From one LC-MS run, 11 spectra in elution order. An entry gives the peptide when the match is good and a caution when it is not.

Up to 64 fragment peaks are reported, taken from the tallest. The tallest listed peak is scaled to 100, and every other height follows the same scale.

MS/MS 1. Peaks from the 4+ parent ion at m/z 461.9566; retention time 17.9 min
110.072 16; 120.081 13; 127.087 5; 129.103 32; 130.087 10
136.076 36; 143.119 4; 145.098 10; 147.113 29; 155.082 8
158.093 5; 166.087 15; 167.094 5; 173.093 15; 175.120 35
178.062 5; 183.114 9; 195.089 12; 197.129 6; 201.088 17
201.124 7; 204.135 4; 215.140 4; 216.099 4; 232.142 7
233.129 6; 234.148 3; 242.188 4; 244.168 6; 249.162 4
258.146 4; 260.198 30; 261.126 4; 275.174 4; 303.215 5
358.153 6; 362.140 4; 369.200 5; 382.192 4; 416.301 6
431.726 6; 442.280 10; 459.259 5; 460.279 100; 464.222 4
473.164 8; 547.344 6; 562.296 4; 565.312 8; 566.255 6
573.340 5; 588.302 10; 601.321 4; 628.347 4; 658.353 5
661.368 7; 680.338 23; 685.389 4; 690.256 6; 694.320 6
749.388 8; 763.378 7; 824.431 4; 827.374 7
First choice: none found
Neutral mass: 1843.797 Da

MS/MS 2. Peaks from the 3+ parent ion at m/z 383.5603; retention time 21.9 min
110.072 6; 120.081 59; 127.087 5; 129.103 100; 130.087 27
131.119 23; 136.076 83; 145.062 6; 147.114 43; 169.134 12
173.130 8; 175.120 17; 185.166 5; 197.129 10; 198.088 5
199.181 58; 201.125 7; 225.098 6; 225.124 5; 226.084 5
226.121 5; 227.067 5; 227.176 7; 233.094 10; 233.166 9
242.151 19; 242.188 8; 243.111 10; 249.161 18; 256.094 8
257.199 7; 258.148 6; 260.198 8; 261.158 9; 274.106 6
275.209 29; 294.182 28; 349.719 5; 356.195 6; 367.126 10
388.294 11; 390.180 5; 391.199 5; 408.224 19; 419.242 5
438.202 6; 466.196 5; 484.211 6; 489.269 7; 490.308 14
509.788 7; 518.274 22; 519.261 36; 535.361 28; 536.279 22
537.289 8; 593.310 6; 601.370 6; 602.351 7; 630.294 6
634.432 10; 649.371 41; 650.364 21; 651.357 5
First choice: no peptide assigned
Neutral mass: 1147.659 Da

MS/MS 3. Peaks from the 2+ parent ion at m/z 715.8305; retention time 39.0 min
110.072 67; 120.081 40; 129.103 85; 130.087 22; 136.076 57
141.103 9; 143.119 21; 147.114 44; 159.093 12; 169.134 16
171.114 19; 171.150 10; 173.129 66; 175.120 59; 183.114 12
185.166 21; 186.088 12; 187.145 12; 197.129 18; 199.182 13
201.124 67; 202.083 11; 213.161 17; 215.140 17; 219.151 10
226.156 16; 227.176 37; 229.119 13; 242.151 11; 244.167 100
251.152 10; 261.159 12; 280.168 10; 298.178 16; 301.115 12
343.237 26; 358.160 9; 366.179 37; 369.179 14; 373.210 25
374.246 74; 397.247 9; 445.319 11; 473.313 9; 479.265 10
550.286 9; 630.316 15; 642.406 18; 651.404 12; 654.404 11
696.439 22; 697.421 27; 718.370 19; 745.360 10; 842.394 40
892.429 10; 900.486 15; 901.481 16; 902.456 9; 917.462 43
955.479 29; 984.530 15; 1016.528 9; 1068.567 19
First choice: not identified
Neutral mass: 1429.646 Da

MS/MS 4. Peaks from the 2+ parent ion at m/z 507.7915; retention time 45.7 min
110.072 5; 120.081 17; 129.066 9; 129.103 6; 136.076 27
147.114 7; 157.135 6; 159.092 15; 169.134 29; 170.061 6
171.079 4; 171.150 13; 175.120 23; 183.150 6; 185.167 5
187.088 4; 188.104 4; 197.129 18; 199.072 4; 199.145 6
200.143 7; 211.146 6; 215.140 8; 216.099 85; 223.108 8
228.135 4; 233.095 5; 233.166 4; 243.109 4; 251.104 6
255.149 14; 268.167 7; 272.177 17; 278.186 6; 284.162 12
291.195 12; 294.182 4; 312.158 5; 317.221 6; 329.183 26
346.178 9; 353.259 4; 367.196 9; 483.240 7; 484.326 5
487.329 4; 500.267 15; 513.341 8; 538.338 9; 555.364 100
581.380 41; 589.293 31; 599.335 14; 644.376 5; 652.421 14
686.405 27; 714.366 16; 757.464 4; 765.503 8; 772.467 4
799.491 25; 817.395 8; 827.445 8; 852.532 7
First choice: TNLMPGLLR - likely
Neutral mass: 1013.568 Da
Assignments:
y1 175.12
a2 188.10
b2-NH3 199.07
b2 216.10
internal-PGL 268.17
y5++ 278.19
b3-NH3 312.16
b3 329.18
y5-NH3 538.34
y5 555.36
y6 686.41
y7 799.49
Apparently also in the isolation window: YSLAPLVPR, charge 2, m/z 508.30; its peaks: b2 251.10, y4 484.33, y5 581.38, y6 652.42, y7 765.50, y8 852.53

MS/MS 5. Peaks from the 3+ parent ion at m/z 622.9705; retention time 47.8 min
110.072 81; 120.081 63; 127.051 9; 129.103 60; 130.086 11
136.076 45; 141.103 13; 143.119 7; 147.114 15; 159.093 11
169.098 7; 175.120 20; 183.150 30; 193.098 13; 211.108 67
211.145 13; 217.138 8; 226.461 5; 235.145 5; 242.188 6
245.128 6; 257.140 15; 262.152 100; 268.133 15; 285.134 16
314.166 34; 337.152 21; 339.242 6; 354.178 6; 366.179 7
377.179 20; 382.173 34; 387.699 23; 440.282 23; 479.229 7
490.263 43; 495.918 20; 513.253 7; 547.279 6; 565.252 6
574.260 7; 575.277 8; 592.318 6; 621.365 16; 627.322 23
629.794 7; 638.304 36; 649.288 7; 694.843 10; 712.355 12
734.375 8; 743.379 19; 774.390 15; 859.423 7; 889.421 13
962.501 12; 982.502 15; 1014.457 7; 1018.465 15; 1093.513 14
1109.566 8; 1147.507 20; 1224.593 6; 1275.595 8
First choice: IGGYSGAAVWGSSPSIDSR - possible
Neutral mass: 1865.890 Da
Assignments:
Imm-Y 136.08
a2 143.12
Imm-W 159.09
y1 175.12
y2-NH3 245.13
y2 262.15
y3 377.18
y4 490.26
y7-H2O 743.38

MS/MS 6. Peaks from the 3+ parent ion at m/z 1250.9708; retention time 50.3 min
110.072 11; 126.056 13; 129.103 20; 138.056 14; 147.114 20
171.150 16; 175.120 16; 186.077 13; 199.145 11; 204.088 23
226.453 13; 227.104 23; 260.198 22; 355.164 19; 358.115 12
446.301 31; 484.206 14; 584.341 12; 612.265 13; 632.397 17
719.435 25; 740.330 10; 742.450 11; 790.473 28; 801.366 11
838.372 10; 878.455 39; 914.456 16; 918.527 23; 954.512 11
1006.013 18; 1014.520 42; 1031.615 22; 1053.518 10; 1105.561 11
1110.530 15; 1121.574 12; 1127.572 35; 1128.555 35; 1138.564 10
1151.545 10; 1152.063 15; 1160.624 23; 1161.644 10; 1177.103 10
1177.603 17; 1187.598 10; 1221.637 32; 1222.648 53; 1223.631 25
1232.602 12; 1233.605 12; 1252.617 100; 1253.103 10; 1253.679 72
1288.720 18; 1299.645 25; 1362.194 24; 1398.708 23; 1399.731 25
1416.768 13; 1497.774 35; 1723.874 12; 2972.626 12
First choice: unassigned
Neutral mass: 3749.891 Da

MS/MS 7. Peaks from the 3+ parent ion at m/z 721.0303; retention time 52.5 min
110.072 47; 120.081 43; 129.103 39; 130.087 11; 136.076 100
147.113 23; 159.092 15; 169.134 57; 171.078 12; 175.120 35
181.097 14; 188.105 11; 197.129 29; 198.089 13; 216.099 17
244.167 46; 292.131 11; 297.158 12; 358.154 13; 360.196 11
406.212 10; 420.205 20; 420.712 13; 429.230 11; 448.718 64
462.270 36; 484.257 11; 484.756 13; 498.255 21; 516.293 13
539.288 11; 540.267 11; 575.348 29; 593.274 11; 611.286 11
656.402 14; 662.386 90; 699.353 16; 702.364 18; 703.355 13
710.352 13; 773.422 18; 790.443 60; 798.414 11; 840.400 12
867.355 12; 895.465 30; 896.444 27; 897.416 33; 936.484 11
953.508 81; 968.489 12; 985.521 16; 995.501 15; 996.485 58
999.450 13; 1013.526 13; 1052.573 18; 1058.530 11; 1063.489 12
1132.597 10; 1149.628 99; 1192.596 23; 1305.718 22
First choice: QGWDLVVGNLGDSRAVM[Oxidation]ATR - possible
Neutral mass: 2160.069 Da
Assignments:
Imm-W 159.09
y1 175.12
y5++ 297.16
y10++ 540.27
b6 699.35
b7 798.41
y17++ 895.47
y11 1192.60

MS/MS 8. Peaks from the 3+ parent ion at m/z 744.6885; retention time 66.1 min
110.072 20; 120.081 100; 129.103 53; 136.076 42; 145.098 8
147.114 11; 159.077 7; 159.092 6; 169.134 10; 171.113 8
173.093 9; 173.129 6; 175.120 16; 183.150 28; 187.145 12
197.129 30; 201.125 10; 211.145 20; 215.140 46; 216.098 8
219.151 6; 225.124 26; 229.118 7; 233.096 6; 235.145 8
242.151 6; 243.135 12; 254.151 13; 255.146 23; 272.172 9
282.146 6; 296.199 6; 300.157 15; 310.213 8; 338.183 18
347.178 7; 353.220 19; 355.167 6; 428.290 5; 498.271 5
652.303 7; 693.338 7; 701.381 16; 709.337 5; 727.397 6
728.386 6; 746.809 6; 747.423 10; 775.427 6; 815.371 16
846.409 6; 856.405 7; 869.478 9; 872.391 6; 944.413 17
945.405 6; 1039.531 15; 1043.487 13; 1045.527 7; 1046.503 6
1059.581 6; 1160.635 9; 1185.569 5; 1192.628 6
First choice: FVNEGELGPFVVEYQADYR - probable
Neutral mass: 2231.044 Da
Assignments:
Imm-F 120.08
Imm-Y 136.08
y1 175.12
a2 219.15
internal-GEL-H2O 282.15
internal-GEL 300.16
y2 338.18
y5 652.30
y6 815.37
b8 846.41
y7 944.41
y8 1043.49

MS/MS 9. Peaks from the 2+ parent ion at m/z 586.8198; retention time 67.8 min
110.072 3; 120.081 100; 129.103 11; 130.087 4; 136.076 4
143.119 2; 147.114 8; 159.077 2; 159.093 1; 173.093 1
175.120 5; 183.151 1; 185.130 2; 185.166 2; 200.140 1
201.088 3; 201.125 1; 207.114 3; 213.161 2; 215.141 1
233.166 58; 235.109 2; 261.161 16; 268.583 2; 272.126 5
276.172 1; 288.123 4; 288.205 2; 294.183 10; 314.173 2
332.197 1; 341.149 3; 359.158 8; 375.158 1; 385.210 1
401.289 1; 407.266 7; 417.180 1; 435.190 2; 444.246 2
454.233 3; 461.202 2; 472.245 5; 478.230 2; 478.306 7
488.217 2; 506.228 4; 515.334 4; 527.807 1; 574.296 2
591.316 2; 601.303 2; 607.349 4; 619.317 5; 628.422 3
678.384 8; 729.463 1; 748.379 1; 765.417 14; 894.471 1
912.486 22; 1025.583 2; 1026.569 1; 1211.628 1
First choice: unknown
Neutral mass: 1171.625 Da

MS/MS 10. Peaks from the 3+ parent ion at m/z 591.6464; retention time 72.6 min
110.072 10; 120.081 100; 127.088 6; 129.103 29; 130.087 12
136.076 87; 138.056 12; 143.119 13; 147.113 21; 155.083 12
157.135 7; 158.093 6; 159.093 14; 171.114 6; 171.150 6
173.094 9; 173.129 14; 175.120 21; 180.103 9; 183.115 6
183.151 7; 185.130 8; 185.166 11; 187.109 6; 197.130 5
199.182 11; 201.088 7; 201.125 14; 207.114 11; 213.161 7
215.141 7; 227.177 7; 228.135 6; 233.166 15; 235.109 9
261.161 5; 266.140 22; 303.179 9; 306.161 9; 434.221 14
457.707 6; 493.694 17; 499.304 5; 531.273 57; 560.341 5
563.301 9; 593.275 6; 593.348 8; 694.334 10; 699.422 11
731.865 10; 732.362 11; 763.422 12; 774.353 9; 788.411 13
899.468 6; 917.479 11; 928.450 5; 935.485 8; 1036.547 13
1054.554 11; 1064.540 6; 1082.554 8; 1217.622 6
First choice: none found
Neutral mass: 1771.917 Da

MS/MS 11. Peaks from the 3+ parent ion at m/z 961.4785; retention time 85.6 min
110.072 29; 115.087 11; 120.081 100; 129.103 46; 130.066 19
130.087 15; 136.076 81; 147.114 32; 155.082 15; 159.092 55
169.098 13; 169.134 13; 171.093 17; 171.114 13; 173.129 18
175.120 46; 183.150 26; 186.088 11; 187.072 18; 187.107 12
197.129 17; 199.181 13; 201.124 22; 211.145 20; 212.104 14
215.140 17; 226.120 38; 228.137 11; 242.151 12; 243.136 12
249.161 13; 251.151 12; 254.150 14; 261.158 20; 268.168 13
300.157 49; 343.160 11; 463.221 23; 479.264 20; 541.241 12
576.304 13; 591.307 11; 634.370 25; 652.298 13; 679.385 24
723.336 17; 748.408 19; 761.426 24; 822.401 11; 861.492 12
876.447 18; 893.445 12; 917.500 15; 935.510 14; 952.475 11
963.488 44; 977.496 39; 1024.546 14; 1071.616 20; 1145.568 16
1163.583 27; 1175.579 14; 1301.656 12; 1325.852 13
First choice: DALYILSAGSSDFLQNYYINPYINK - possible or DALYLLSAGSSDFLQNYYINPYINK - unlikely or DALYIISAGSSDFLQNYYINPYLNK - unlikely
Neutral mass: 2881.414 Da
Assignments, taking the likeliest candidate:
Imm-F 120.08
y1-H2O 129.10
y1-NH3 130.09
Imm-Y 136.08
y1 147.11
b2 187.07
y2 261.16
b3 300.16
b4 463.22
b5 576.30
y6 748.41
y7 861.49
y8 1024.55
y20-NH3++ 1145.57
b12-H2O 1175.58
y10 1301.66

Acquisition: Digestion: trypsin. Fragmentation was carried out by HCD.